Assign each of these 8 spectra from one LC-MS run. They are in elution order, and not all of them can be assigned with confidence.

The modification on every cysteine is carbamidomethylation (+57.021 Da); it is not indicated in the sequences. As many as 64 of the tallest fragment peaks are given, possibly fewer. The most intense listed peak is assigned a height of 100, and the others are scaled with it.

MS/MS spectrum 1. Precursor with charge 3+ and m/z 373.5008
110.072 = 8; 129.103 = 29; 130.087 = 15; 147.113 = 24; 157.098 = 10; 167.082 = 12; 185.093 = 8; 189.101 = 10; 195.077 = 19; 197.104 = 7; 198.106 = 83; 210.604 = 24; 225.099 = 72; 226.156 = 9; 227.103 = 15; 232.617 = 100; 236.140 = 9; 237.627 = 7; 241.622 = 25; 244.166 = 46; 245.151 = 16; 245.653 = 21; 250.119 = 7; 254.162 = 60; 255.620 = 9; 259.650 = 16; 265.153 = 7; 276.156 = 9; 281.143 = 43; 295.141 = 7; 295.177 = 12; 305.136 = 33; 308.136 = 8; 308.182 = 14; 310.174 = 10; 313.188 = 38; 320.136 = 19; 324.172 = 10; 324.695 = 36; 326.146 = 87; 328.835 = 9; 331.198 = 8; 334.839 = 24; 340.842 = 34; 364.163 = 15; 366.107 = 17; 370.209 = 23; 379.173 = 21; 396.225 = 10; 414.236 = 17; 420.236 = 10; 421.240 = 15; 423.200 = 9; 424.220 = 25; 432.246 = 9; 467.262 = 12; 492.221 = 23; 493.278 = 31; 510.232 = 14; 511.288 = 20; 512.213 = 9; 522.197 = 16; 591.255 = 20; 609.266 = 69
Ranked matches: {"SHTPSPTS(ph)PK": "95%"}
Explained peaks:
110.072 = 8 <imm(H)>; 129.103 = 29 <y(1)-H2O>; 130.087 = 15 <y(1)-NH3>; 147.113 = 24 <y(1)>; 157.098 = 10 <y(3)-H3PO4 2+>; 167.082 = 12 <?>; 185.093 = 8 <?>; 189.101 = 10 <?>; 195.077 = 19 <?>; 197.104 = 7 <a(2)>; 198.106 = 83 <?>; 210.604 = 24 <?>; 225.099 = 72 <b(2)>; 226.156 = 9 <y(2)-H2O>; 227.103 = 15 <?>; 232.617 = 100 <?>; 236.140 = 9 <?>; 237.627 = 7 <?>; 241.622 = 25 <?>; 244.166 = 46 <y(2)>; 245.151 = 16 <?>; 245.653 = 21 <?>; 250.119 = 7 <?>; 254.162 = 60 <?>; 255.620 = 9 <b(5) 2+>; 259.650 = 16 <?>; 265.153 = 7 <?>; 276.156 = 9 <?>; 281.143 = 43 <?>; 295.141 = 7 <b(6)-H2O 2+>; 295.177 = 12 <?>; 305.136 = 33 <y(5) 2+>; 308.136 = 8 <b(3)-H2O>; 308.182 = 14 <?>; 310.174 = 10 <?>; 313.188 = 38 <y(3)-H3PO4>; 320.136 = 19 <?>; 324.172 = 10 <?>; 324.695 = 36 <?>; 326.146 = 87 <b(3)>; 328.835 = 9 <?>; 331.198 = 8 <?>; 334.839 = 24 <?>; 340.842 = 34 <p-H3PO4 3+>; 364.163 = 15 <?>; 366.107 = 17 <PTS(ph) internal>; 370.209 = 23 <?>; 379.173 = 21 <?>; 396.225 = 10 <?>; 414.236 = 17 <y(4)-H3PO4>; 420.236 = 10 <?>; 421.240 = 15 <?>; 423.200 = 9 <b(4)>; 424.220 = 25 <?>; 432.246 = 9 <?>; 467.262 = 12 <?>; 492.221 = 23 <b(5)-H2O>; 493.278 = 31 <?>; 510.232 = 14 <b(5)>; 511.288 = 20 <y(5)-H3PO4>; 512.213 = 9 <y(4)>; 522.197 = 16 <?>; 591.255 = 20 <y(5)-H2O>; 609.266 = 69 <y(5)>

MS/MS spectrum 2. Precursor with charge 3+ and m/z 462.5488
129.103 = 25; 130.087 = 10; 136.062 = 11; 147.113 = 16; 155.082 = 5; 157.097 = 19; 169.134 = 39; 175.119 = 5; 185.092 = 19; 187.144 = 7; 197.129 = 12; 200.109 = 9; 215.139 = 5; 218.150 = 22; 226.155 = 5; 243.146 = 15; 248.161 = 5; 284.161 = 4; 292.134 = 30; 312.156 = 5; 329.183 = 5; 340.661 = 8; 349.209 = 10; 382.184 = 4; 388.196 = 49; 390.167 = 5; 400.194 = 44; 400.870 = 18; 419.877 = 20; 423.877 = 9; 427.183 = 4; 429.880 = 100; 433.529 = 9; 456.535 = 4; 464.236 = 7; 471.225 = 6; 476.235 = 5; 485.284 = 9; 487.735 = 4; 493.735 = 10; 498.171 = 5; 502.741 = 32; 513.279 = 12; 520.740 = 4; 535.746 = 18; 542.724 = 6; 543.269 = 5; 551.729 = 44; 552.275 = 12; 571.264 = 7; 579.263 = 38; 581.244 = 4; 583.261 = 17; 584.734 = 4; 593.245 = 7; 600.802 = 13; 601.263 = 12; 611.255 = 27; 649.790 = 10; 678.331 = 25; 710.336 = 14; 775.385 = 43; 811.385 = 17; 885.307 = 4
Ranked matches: {"SRS(ph)SLPVDDTTK": "55%", "S(ph)RSSLPVDDTTK": "35%", "SRSS(ph)LPVDDTTK": "5%"}
Positional isomers that this scan does not fully resolve.
Explained peaks under the best match:
129.103 = 25 <y(1)-H2O>; 130.087 = 10 <y(1)-NH3>; 136.062 = 11 <?>; 147.113 = 16 <y(1)>; 155.082 = 5 <?>; 157.097 = 19 <?>; 169.134 = 39 <?>; 175.119 = 5 <?>; 185.092 = 19 <?>; 187.144 = 7 <?>; 197.129 = 12 <?>; 200.109 = 9 <?>; 215.139 = 5 <?>; 218.150 = 22 <?>; 226.155 = 5 <?>; 243.146 = 15 <?>; 248.161 = 5 <y(2)>; 284.161 = 4 <?>; 292.134 = 30 <?>; 312.156 = 5 <PVD internal>; 329.183 = 5 <?>; 340.661 = 8 <?>; 349.209 = 10 <y(3)>; 382.184 = 4 <?>; 388.196 = 49 <y(7) 2+>; 390.167 = 5 <?>; 400.194 = 44 <b(4)-H3PO4>; 400.870 = 18 <?>; 419.877 = 20 <?>; 423.877 = 9 <?>; 427.183 = 4 <PVDD internal>; 429.880 = 100 <?>; 433.529 = 9 <?>; 456.535 = 4 <?>; 464.236 = 7 <y(4)>; 471.225 = 6 <?>; 476.235 = 5 <?>; 485.284 = 9 <?>; 487.735 = 4 <?>; 493.735 = 10 <?>; 498.171 = 5 <b(4)>; 502.741 = 32 <?>; 513.279 = 12 <b(5)-H3PO4>; 520.740 = 4 <?>; 535.746 = 18 <?>; 542.724 = 6 <?>; 543.269 = 5 <?>; 551.729 = 44 <?>; 552.275 = 12 <?>; 571.264 = 7 <?>; 579.263 = 38 <y(5)>; 581.244 = 4 <?>; 583.261 = 17 <a(5)>; 584.734 = 4 <?>; 593.245 = 7 <b(5)-H2O>; 600.802 = 13 <?>; 601.263 = 12 <?>; 611.255 = 27 <b(5)>; 649.790 = 10 <?>; 678.331 = 25 <y(6)>; 710.336 = 14 <?>; 775.385 = 43 <y(7)>; 811.385 = 17 <?>; 885.307 = 4 <?>

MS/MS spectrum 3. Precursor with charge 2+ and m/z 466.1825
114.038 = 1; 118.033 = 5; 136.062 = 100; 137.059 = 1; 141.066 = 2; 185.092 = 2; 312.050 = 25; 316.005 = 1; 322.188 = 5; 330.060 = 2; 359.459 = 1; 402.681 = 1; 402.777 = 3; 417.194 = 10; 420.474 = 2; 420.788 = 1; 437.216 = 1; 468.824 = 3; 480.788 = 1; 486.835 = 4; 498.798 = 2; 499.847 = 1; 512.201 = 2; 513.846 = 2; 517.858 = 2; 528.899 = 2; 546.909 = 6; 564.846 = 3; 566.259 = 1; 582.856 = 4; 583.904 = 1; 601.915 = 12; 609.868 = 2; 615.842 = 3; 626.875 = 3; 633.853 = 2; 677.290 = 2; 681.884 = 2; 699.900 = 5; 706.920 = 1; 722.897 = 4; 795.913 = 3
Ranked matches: {"S(ph)PTEDFR": "65%", "SPT(ph)EDFR": "20%"}
Positional isomers that this scan does not fully resolve.
Explained peaks under the best match:
114.038 = 1 <?>; 118.033 = 5 <?>; 136.062 = 100 <?>; 137.059 = 1 <?>; 141.066 = 2 <?>; 185.092 = 2 <?>; 312.050 = 25 <?>; 316.005 = 1 <?>; 322.188 = 5 <y(2)>; 330.060 = 2 <?>; 359.459 = 1 <?>; 402.681 = 1 <?>; 402.777 = 3 <?>; 417.194 = 10 <p-H3PO4 2+>; 420.474 = 2 <?>; 420.788 = 1 <?>; 437.216 = 1 <y(3)>; 468.824 = 3 <?>; 480.788 = 1 <?>; 486.835 = 4 <?>; 498.798 = 2 <?>; 499.847 = 1 <?>; 512.201 = 2 <b(5)-H3PO4>; 513.846 = 2 <?>; 517.858 = 2 <?>; 528.899 = 2 <?>; 546.909 = 6 <?>; 564.846 = 3 <?>; 566.259 = 1 <y(4)>; 582.856 = 4 <?>; 583.904 = 1 <?>; 601.915 = 12 <?>; 609.868 = 2 <?>; 615.842 = 3 <?>; 626.875 = 3 <?>; 633.853 = 2 <?>; 677.290 = 2 <?>; 681.884 = 2 <?>; 699.900 = 5 <?>; 706.920 = 1 <?>; 722.897 = 4 <?>; 795.913 = 3 <?>

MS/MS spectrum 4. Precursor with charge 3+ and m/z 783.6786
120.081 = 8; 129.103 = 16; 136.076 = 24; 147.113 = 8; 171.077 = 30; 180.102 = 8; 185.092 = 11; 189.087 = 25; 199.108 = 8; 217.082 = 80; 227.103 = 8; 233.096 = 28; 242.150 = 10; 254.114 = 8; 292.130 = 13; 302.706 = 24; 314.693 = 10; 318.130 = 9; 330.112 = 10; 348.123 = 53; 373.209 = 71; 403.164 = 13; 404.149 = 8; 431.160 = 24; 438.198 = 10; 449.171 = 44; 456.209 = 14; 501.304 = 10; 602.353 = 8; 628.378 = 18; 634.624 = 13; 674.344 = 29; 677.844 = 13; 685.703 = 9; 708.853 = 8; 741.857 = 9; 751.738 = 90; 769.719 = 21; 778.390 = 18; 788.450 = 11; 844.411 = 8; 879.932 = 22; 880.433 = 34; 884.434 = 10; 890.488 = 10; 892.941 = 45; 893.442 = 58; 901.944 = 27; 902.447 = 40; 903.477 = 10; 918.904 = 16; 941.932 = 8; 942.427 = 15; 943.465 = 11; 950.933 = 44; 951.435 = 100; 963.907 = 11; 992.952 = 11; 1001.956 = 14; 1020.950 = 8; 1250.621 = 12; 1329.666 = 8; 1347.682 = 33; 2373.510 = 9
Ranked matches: {"TDMTPSTTS(ph)PPSYDSVTKPEK": "95%"}
Explained peaks:
120.081 = 8 <?>; 129.103 = 16 <y(1)-H2O>; 136.076 = 24 <imm(Y)>; 147.113 = 8 <y(1)>; 171.077 = 30 <?>; 180.102 = 8 <?>; 185.092 = 11 <PS internal>; 189.087 = 25 <a(2)>; 199.108 = 8 <TP internal>; 217.082 = 80 <b(2)>; 227.103 = 8 <PE internal>; 233.096 = 28 <MT internal>; 242.150 = 10 <y(4)-H2O 2+>; 254.114 = 8 <?>; 292.130 = 13 <?>; 302.706 = 24 <?>; 314.693 = 10 <?>; 318.130 = 9 <?>; 330.112 = 10 <b(3)-H2O>; 348.123 = 53 <b(3)>; 373.209 = 71 <y(3)>; 403.164 = 13 <?>; 404.149 = 8 <?>; 431.160 = 24 <b(4)-H2O>; 438.198 = 10 <?>; 449.171 = 44 <b(4)>; 456.209 = 14 <?>; 501.304 = 10 <y(4)>; 602.353 = 8 <y(5)>; 628.378 = 18 <?>; 634.624 = 13 <?>; 674.344 = 29 <y(12) 2+>; 677.844 = 13 <?>; 685.703 = 9 <?>; 708.853 = 8 <y(13)-H3PO4 2+>; 741.857 = 9 <?>; 751.738 = 90 <?>; 769.719 = 21 <?>; 778.390 = 18 <?>; 788.450 = 11 <y(7)>; 844.411 = 8 <?>; 879.932 = 22 <?>; 880.433 = 34 <?>; 884.434 = 10 <?>; 890.488 = 10 <?>; 892.941 = 45 <?>; 893.442 = 58 <?>; 901.944 = 27 <y(17)-H3PO4 2+>; 902.447 = 40 <y(17)-H3PO4 2+ isotope>; 903.477 = 10 <y(8)>; 918.904 = 16 <?>; 941.932 = 8 <y(17)-H2O 2+>; 942.427 = 15 <y(17)-NH3 2+>; 943.465 = 11 <?>; 950.933 = 44 <y(17) 2+>; 951.435 = 100 <y(17) 2+ isotope>; 963.907 = 11 <?>; 992.952 = 11 <y(18)-NH3 2+>; 1001.956 = 14 <?>; 1020.950 = 8 <?>; 1250.621 = 12 <y(11)>; 1329.666 = 8 <y(12)-H2O>; 1347.682 = 33 <y(12)>; 2373.510 = 9 <?>

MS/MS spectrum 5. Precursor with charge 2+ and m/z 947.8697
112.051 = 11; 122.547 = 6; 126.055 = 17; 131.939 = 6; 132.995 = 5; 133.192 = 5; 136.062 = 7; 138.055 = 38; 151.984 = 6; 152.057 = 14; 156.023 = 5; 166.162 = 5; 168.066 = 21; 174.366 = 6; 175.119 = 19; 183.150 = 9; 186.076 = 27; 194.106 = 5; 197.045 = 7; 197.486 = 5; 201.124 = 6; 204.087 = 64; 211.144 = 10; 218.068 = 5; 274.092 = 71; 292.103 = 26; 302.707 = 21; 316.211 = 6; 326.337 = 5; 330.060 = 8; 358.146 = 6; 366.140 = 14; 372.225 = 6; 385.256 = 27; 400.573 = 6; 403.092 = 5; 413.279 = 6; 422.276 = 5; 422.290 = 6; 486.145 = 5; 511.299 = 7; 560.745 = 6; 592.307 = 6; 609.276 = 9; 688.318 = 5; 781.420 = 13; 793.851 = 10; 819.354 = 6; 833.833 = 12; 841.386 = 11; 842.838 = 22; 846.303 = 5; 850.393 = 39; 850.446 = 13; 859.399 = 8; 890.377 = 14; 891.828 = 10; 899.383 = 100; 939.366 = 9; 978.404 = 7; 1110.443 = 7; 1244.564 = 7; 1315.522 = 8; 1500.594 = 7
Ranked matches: {"LPSSSSEMGS(ph)QDGS(ph)PLR": "85%"}
Explained peaks:
112.051 = 11 <?>; 122.547 = 6 <?>; 126.055 = 17 <?>; 131.939 = 6 <?>; 132.995 = 5 <?>; 133.192 = 5 <?>; 136.062 = 7 <?>; 138.055 = 38 <?>; 151.984 = 6 <?>; 152.057 = 14 <?>; 156.023 = 5 <?>; 166.162 = 5 <?>; 168.066 = 21 <?>; 174.366 = 6 <?>; 175.119 = 19 <y(1)>; 183.150 = 9 <a(2)>; 186.076 = 27 <?>; 194.106 = 5 <?>; 197.045 = 7 <?>; 197.486 = 5 <?>; 201.124 = 6 <?>; 204.087 = 64 <?>; 211.144 = 10 <b(2)>; 218.068 = 5 <?>; 274.092 = 71 <?>; 292.103 = 26 <?>; 302.707 = 21 <?>; 316.211 = 6 <?>; 326.337 = 5 <?>; 330.060 = 8 <?>; 358.146 = 6 <?>; 366.140 = 14 <?>; 372.225 = 6 <?>; 385.256 = 27 <y(3)>; 400.573 = 6 <?>; 403.092 = 5 <?>; 413.279 = 6 <?>; 422.276 = 5 <?>; 422.290 = 6 <?>; 486.145 = 5 <?>; 511.299 = 7 <y(5)-H3PO4>; 560.745 = 6 <?>; 592.307 = 6 <?>; 609.276 = 9 <y(5)>; 688.318 = 5 <b(7)>; 781.420 = 13 <?>; 793.851 = 10 <?>; 819.354 = 6 <b(8)>; 833.833 = 12 <?>; 841.386 = 11 <?>; 842.838 = 22 <?>; 846.303 = 5 <?>; 850.393 = 39 <?>; 850.446 = 13 <?>; 859.399 = 8 <?>; 890.377 = 14 <?>; 891.828 = 10 <?>; 899.383 = 100 <?>; 939.366 = 9 <?>; 978.404 = 7 <y(9)-H3PO4>; 1110.443 = 7 <?>; 1244.564 = 7 <?>; 1315.522 = 8 <?>; 1500.594 = 7 <?>

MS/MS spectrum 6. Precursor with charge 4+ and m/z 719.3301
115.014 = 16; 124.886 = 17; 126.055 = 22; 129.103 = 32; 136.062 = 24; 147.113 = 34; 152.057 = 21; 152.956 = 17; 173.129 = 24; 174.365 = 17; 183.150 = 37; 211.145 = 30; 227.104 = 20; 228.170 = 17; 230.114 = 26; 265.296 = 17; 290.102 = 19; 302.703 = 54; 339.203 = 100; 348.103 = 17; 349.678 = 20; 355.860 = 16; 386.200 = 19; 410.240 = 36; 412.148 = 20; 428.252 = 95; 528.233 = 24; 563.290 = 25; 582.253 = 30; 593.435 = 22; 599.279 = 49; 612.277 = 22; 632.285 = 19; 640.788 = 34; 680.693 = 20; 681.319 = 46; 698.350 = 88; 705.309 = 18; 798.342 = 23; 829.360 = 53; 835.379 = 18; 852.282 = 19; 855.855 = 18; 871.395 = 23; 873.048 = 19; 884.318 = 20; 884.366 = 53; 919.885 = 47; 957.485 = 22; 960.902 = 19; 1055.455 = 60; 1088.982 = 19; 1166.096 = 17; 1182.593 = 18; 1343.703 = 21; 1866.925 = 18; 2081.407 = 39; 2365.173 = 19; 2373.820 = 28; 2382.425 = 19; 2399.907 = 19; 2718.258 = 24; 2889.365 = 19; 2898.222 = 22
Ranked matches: {"QENGAVVPLQAGDGEEGPAPEPHS(ph)PPSK": "80%", "QENGAVVPLQAGDGEEGPAPEPHSPPS(ph)K": "10%"}
Positional isomers that this scan does not fully resolve.
Explained peaks under the best match:
115.014 = 16 <?>; 124.886 = 17 <?>; 126.055 = 22 <?>; 129.103 = 32 <y(1)-H2O>; 136.062 = 24 <?>; 147.113 = 34 <y(1)>; 152.057 = 21 <?>; 152.956 = 17 <?>; 173.129 = 24 <?>; 174.365 = 17 <?>; 183.150 = 37 <PL-CO internal>; 211.145 = 30 <PL internal>; 227.104 = 20 <PE internal>; 228.170 = 17 <?>; 230.114 = 26 <a(2)>; 265.296 = 17 <?>; 290.102 = 19 <?>; 302.703 = 54 <?>; 339.203 = 100 <PLQ internal>; 348.103 = 17 <?>; 349.678 = 20 <?>; 355.860 = 16 <?>; 386.200 = 19 <?>; 410.240 = 36 <y(4)-H2O>; 412.148 = 20 <b(4)-NH3>; 428.252 = 95 <y(4)>; 528.233 = 24 <y(9) 2+>; 563.290 = 25 <y(11)-H3PO4 2+>; 582.253 = 30 <b(6)-NH3>; 593.435 = 22 <?>; 599.279 = 49 <b(6)>; 612.277 = 22 <y(11) 2+>; 632.285 = 19 <?>; 640.788 = 34 <y(12) 2+>; 680.693 = 20 <?>; 681.319 = 46 <b(7)-NH3>; 698.350 = 88 <b(7)>; 705.309 = 18 <y(13) 2+>; 798.342 = 23 <y(15) 2+>; 829.360 = 53 <y(7)>; 835.379 = 18 <y(17)-H3PO4 2+>; 852.282 = 19 <?>; 855.855 = 18 <y(16) 2+>; 871.395 = 23 <?>; 873.048 = 19 <?>; 884.318 = 20 <?>; 884.366 = 53 <y(17) 2+>; 919.885 = 47 <y(18) 2+>; 957.485 = 22 <y(9)-H3PO4>; 960.902 = 19 <?>; 1055.455 = 60 <y(9)>; 1088.982 = 19 <y(21) 2+>; 1166.096 = 17 <?>; 1182.593 = 18 <y(12)-H3PO4>; 1343.703 = 21 <?>; 1866.925 = 18 <?>; 2081.407 = 39 <?>; 2365.173 = 19 <?>; 2373.820 = 28 <?>; 2382.425 = 19 <?>; 2399.907 = 19 <?>; 2718.258 = 24 <?>; 2889.365 = 19 <?>; 2898.222 = 22 <?>

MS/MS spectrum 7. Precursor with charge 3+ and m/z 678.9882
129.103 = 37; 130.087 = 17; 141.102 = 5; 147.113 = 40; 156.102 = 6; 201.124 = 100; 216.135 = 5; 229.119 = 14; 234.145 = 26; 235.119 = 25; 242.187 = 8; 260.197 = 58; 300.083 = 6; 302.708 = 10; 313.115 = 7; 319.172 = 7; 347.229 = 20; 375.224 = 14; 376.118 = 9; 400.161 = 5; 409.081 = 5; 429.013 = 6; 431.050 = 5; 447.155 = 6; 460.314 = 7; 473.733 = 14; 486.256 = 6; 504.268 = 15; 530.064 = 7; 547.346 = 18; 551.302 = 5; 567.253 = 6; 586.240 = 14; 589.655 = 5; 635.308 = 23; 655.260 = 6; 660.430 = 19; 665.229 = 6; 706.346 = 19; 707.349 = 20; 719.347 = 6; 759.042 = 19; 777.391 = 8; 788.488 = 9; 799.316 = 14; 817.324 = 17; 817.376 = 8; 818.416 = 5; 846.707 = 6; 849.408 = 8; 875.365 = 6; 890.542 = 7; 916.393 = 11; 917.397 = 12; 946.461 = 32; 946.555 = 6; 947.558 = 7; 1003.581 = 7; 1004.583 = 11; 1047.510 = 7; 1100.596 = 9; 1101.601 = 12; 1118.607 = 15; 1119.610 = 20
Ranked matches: {"S(ph)PSGGAAGPLLTPSQSLDGSR": "85%"}
Explained peaks:
129.103 = 37 <?>; 130.087 = 17 <?>; 141.102 = 5 <?>; 147.113 = 40 <?>; 156.102 = 6 <?>; 201.124 = 100 <?>; 216.135 = 5 <?>; 229.119 = 14 <?>; 234.145 = 26 <?>; 235.119 = 25 <?>; 242.187 = 8 <?>; 260.197 = 58 <?>; 300.083 = 6 <?>; 302.708 = 10 <?>; 313.115 = 7 <?>; 319.172 = 7 <y(3)>; 347.229 = 20 <?>; 375.224 = 14 <?>; 376.118 = 9 <?>; 400.161 = 5 <?>; 409.081 = 5 <?>; 429.013 = 6 <?>; 431.050 = 5 <?>; 447.155 = 6 <?>; 460.314 = 7 <?>; 473.733 = 14 <y(9) 2+>; 486.256 = 6 <?>; 504.268 = 15 <?>; 530.064 = 7 <?>; 547.346 = 18 <?>; 551.302 = 5 <?>; 567.253 = 6 <b(8)-H3PO4>; 586.240 = 14 <?>; 589.655 = 5 <?>; 635.308 = 23 <?>; 655.260 = 6 <?>; 660.430 = 19 <?>; 665.229 = 6 <b(8)>; 706.346 = 19 <?>; 707.349 = 20 <?>; 719.347 = 6 <?>; 759.042 = 19 <?>; 777.391 = 8 <b(10)-H3PO4>; 788.488 = 9 <?>; 799.316 = 14 <?>; 817.324 = 17 <?>; 817.376 = 8 <?>; 818.416 = 5 <?>; 846.707 = 6 <?>; 849.408 = 8 <y(8)>; 875.365 = 6 <b(10)>; 890.542 = 7 <?>; 916.393 = 11 <?>; 917.397 = 12 <?>; 946.461 = 32 <y(9)>; 946.555 = 6 <?>; 947.558 = 7 <?>; 1003.581 = 7 <?>; 1004.583 = 11 <?>; 1047.510 = 7 <y(10)>; 1100.596 = 9 <?>; 1101.601 = 12 <?>; 1118.607 = 15 <?>; 1119.610 = 20 <?>

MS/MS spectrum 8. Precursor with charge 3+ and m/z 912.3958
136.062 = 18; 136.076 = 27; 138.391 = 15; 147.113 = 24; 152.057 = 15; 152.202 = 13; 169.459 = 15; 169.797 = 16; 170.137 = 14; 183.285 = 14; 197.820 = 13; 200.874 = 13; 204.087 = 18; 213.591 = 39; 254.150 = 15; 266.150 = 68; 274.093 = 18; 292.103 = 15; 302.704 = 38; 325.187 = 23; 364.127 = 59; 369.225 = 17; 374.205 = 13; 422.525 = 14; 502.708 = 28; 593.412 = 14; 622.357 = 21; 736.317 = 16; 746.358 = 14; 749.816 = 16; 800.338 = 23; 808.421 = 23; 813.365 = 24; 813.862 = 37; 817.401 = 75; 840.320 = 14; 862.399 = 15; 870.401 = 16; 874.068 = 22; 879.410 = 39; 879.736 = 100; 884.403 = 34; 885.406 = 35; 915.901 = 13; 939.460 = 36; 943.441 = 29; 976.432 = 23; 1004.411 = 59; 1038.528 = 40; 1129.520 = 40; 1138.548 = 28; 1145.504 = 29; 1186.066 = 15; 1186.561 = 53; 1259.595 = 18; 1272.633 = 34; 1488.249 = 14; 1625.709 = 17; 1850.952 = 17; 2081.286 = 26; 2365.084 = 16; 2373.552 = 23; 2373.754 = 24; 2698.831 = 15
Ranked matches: {"HDEESHS(ph)LSPPGENTVMADSFQIK": "35%", "HDEESHSLS(ph)PPGENTVMADSFQIK": "30%", "HDEES(ph)HSLSPPGENTVMADSFQIK": "25%"}
Positional isomers that this scan does not fully resolve.
Explained peaks under the best match:
136.062 = 18 <?>; 136.076 = 27 <?>; 138.391 = 15 <?>; 147.113 = 24 <y(1)>; 152.057 = 15 <?>; 152.202 = 13 <?>; 169.459 = 15 <?>; 169.797 = 16 <?>; 170.137 = 14 <?>; 183.285 = 14 <?>; 197.820 = 13 <?>; 200.874 = 13 <?>; 204.087 = 18 <?>; 213.591 = 39 <?>; 254.150 = 15 <?>; 266.150 = 68 <?>; 274.093 = 18 <?>; 292.103 = 15 <?>; 302.704 = 38 <?>; 325.187 = 23 <?>; 364.127 = 59 <b(3)-H2O>; 369.225 = 17 <?>; 374.205 = 13 <?>; 422.525 = 14 <?>; 502.708 = 28 <b(9)-H3PO4 2+>; 593.412 = 14 <?>; 622.357 = 21 <y(5)>; 736.317 = 16 <?>; 746.358 = 14 <?>; 749.816 = 16 <b(14)-H3PO4 2+>; 800.338 = 23 <b(15)-H3PO4 2+>; 808.421 = 23 <y(7)>; 813.365 = 24 <?>; 813.862 = 37 <?>; 817.401 = 75 <y(15) 2+>; 840.320 = 14 <b(15)-H2O 2+>; 862.399 = 15 <?>; 870.401 = 16 <?>; 874.068 = 22 <?>; 879.410 = 39 <?>; 879.736 = 100 <p-H3PO4 3+>; 884.403 = 34 <?>; 885.406 = 35 <?>; 915.901 = 13 <?>; 939.460 = 36 <y(8)>; 943.441 = 29 <?>; 976.432 = 23 <?>; 1004.411 = 59 <b(9)-H3PO4>; 1038.528 = 40 <y(9)>; 1129.520 = 40 <?>; 1138.548 = 28 <?>; 1145.504 = 29 <?>; 1186.066 = 15 <?>; 1186.561 = 53 <?>; 1259.595 = 18 <?>; 1272.633 = 34 <?>; 1488.249 = 14 <?>; 1625.709 = 17 <?>; 1850.952 = 17 <?>; 2081.286 = 26 <?>; 2365.084 = 16 <?>; 2373.552 = 23 <?>; 2373.754 = 24 <?>; 2698.831 = 15 <?>

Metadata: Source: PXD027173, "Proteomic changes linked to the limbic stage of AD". The origin of the sample is Homo sapiens. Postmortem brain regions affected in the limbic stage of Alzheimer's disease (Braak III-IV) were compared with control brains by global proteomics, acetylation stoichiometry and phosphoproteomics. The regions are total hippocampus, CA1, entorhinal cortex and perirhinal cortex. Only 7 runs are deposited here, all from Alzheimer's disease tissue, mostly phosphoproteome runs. Experimental condition: material: brain tissue, hippocampal formation; clinical group: Alzheimer's disease (Braak stage III-IV); extract: Fe(III)-IMAC phosphopeptide enrichment. The proteins underwent trypsin digestion. Fragmentation: HCD; instrument: Q Exactive HF.